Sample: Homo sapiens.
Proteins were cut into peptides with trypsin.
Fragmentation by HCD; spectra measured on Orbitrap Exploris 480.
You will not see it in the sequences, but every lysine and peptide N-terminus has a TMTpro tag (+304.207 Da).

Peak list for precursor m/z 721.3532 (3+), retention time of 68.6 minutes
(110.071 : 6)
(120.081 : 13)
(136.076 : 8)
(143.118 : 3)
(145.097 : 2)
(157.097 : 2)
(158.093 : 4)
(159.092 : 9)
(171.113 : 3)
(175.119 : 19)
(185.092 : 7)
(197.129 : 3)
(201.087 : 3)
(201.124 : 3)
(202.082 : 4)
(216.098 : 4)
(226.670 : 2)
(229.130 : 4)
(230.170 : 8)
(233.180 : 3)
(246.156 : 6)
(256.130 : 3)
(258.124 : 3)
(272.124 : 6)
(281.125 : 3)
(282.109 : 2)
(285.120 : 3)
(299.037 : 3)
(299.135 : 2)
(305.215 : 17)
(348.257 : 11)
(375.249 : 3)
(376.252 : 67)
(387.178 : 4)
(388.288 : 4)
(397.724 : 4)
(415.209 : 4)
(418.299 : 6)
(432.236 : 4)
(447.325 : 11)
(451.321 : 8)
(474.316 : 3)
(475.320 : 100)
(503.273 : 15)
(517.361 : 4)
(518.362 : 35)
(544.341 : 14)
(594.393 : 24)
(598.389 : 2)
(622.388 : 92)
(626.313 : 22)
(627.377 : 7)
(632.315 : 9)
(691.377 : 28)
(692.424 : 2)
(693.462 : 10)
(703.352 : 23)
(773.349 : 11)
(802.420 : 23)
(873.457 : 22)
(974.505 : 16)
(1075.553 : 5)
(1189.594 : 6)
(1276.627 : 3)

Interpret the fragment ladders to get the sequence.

Neutral precursor mass: 2161.038 Da, from m/z 721.3532 at charge 3+.

Reading from the C-terminal end, the y series starts at water plus a proton (19.018):
y1 175.119: +156.101 = R
y2 246.156: +71.037 = A
y3 432.236: +186.080 = W
y4 503.273: +71.037 = A
y5 632.315: +129.042 = E
y6 703.352: +71.037 = A
y7 802.420: +99.068 = V
y8 873.457: +71.037 = A
y9 974.505: +101.048 = T
y10 1075.553: +101.048 = T
y11 1189.594: +114.041 = N
y12 1276.627: +87.033 = S
Going from the last y ion to the whole peptide (MH+): 885.42 = a stretch that the mass alone does not identify

b series, read from the N-terminus, beginning at a proton (1.007):
b1 376.252: +375.245 = A with the terminal +304.21
b2 475.320: +99.068 = V
b3 626.313: +150.993 = C(+47.98)
b4 773.349: +147.036 = M(+15.99)

Between the cleavages of b 773.349 and y 1276.627, by the precursor mass: 113.08 = L/I

The matched peptide reads AVC(triox)M(ox)LSNTTAVAEAWAR and has a calculated mass of 2161.047 Da. Caveat: nothing in these steps tells L from I.

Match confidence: very likely
Annotated peaks: int(AV-CO) (143.118) | y1-NH3 (158.093) | immonium W (159.092) | int(AV) (171.113) | y1 (175.119) | int(AE) (201.087) | int(LS) (201.124) | int(SN) (202.082) | int(NT) (216.098) | y2-NH3 (229.130) | y2 (246.156) | int(AW) (258.124) | int(AEA) (272.124) | int(C(triox)M(ox)) (299.037) | cleaved tag (305.215) | a1 (348.257) | b1 (376.252) | y3-NH3 (415.209) | y3 (432.236) | a2 (447.325) | b2 (475.320) | y4 (503.273) | b3 (626.313) | y5 (632.315) | y6 (703.352) | b4 (773.349) | y7 (802.420) | y8 (873.457) | y9 (974.505) | y10 (1075.553) | y11 (1189.594) | y12 (1276.627)